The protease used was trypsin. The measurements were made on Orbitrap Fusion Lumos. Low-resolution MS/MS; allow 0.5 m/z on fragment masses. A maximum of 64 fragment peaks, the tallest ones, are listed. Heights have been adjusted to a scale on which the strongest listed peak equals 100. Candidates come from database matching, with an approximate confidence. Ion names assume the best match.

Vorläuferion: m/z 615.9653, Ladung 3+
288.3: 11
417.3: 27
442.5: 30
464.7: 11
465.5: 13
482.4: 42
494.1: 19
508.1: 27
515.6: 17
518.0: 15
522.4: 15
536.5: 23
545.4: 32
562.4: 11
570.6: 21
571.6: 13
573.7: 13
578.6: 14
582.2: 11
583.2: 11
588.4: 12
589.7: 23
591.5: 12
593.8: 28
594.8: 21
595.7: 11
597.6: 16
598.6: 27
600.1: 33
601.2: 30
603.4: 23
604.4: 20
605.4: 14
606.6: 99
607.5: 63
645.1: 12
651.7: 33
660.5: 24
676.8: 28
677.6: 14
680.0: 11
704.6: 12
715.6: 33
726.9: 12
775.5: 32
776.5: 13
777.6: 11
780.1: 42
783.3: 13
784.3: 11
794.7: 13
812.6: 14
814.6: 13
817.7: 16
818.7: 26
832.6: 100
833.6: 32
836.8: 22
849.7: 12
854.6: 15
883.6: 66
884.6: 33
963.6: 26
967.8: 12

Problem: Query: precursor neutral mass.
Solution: Evaluating 3 × (m/z − 1.00728) gives 1844.874 Da.

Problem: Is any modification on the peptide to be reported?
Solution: No, none.

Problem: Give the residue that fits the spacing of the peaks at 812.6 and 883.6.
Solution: They sit 71.0 apart, and that matches alanine (A) (residue mass 71.0).

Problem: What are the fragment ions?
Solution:
y2: 288.3
y5: 545.4
y6: 660.5
y7: 775.5
y8: 832.6
y9: 963.6
y9^2: 482.4
y10^2: 518.0
y11^2: 591.5
b7: 812.6
b8: 883.6
b8^2: 442.5
b9^2: 508.1
b10^2: 536.5
b11^2: 593.8
b12^2: 651.7
b13^2: 680.0
b14^2: 715.6
b15^2: 780.1
b16^2: 836.8
b5 or y16^3: 578.6
y7 isotope: 776.5
y8 isotope: 833.6
b8 isotope: 884.6

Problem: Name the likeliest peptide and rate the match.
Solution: {"IHEVVSFAMGDDGAELR": "firm"}

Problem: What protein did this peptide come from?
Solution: Glycosyltransferase (SELMODRAFT_22903, D8SCZ6), residues 407 to 423 (other genes whose proteins hold it: 1).

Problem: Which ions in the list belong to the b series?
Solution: b7, b8, b9, b10, b11, b12, b13, b14, b15 and b16.

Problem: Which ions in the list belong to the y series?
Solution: y2, y5, y6, y7, y8, y9, y10 and y11.